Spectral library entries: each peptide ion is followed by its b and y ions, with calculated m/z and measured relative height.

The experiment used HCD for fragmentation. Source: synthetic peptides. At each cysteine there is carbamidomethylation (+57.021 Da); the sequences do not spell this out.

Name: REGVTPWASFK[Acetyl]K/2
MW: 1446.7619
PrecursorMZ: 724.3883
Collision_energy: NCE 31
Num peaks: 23
147.113 41 y1
286.151 7 b2
317.218 100 y2
320.674 1 b6++
413.714 5 b7++
442.241 13 b4
449.233 7 b8++
464.287 29 y3
492.749 6 b9++
543.289 56 b5
551.319 37 y4
622.356 19 y5
651.336 4 b11++
808.435 3 y6
826.421 24 b7
897.458 39 b8
905.488 24 y7
984.490 35 b9
1006.536 5 y8
1131.558 51 b10
1162.625 2 y10
1291.668 2 y11
1301.664 27 b11

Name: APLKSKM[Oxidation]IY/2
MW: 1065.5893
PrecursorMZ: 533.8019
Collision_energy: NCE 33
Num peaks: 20
169.097 72 b2
182.081 33 y1
282.181 18 b3
295.165 26 y2
386.723 27 b7++
393.215 6 y6++
410.276 13 b4
442.201 9 y3
443.265 38 b8++
449.757 11 y7++
497.308 9 b5
498.283 100 y8++
570.296 7 y4
625.403 43 b6
657.328 31 y5
772.439 17 b7
785.423 53 y6
885.523 5 b8
898.507 41 y7
995.559 8 y8

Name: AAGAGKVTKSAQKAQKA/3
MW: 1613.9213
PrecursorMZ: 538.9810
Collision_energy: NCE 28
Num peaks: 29
143.081 27 b2
200.103 13 b3
218.150 10 y2
271.140 8 b4
346.208 2 y3
372.722 5 y7++
416.238 13 y8++
417.246 5 y4
436.253 4 b10++
456.257 3 b6
471.772 5 b11++
480.285 4 y9++
530.809 5 y10++
545.341 6 y5
555.325 6 b7
580.343 17 y11++
599.849 6 b13++
635.367 3 b14++
644.391 7 y12++
656.373 6 b8
672.902 43 y13++
673.399 26 y6
699.397 19 b15++
708.420 13 y14++
736.931 100 y15++
744.436 6 y7
772.449 15 y16++
784.468 3 b9
831.468 7 y8

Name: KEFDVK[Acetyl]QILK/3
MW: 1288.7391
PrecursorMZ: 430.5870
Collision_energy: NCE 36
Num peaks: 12
147.113 100 y1
258.145 17 b2
260.197 63 y2
336.226 2 y5++
373.281 24 y3
405.213 28 b3
501.340 31 y4
520.240 71 b4
619.309 42 b5
671.445 34 y5
789.414 6 b6
917.473 8 b7

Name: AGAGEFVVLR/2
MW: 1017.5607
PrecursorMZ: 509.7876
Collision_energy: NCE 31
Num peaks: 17
129.066 37 b2
175.119 15 y1
200.103 19 b3
257.124 8 b4
288.203 17 y2
317.208 4 y5++
386.167 5 b5
387.271 38 y3
445.758 2 y8++
474.269 4 y9++
486.340 46 y4
533.235 3 b6
633.408 100 y5
762.451 30 y6
819.472 87 y7
890.509 22 y8
947.531 14 y9

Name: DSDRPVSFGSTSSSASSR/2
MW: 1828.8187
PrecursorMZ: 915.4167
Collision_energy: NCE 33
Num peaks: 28
175.119 14 y1
203.066 3 b2
262.151 3 y2
318.093 2 b3
349.183 2 y3
420.220 2 y4
474.194 25 b4
481.222 2 b9++
507.252 3 y5
594.284 2 y6
670.315 5 b6
678.823 4 y14++
681.316 3 y7
756.874 68 y15++
782.364 4 y8
814.387 4 y16++
857.903 100 y17++
869.396 4 y9
904.416 4 b8
926.417 14 y10
961.437 3 b9
1048.469 3 b10
1073.486 7 y11
1149.517 1 b11
1160.518 14 y12
1259.586 2 y13
1356.639 20 y14
1410.613 1 b14

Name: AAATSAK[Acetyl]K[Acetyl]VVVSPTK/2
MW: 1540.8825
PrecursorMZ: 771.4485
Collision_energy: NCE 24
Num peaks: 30
143.081 7 b2
147.113 4 y1
214.119 12 b3
248.160 3 y2
315.166 16 b4
345.213 39 y3
402.198 5 b5
432.245 100 y4
473.235 8 b6
531.314 31 y5
535.334 6 y9++
570.853 4 y10++
614.369 7 y11++
630.382 34 y6
643.341 10 b7
664.893 32 y12++
700.411 24 y13++
729.451 28 y7
735.930 3 y14++
813.446 14 b8
899.556 36 y8
912.515 23 b9
1011.583 26 b10
1069.662 37 y9
1110.652 34 b11
1140.699 33 y10
1197.684 10 b12
1227.731 50 y11
1328.778 10 y12
1399.816 3 y13

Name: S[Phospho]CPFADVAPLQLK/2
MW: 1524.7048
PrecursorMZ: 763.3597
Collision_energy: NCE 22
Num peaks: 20
147.113 4 y1
260.197 8 y2
328.036 18 b2
388.255 4 y3
425.089 1 b3
572.157 5 b4
598.392 50 y5
599.845 100 y11++
643.195 6 b5
669.429 33 y6
679.860 3 y12++
758.221 3 b6
768.498 16 y7
883.525 32 y8
928.327 4 b8
954.562 24 y9
1101.630 11 y10
1198.683 39 y11
1266.522 3 b11
1379.607 2 b12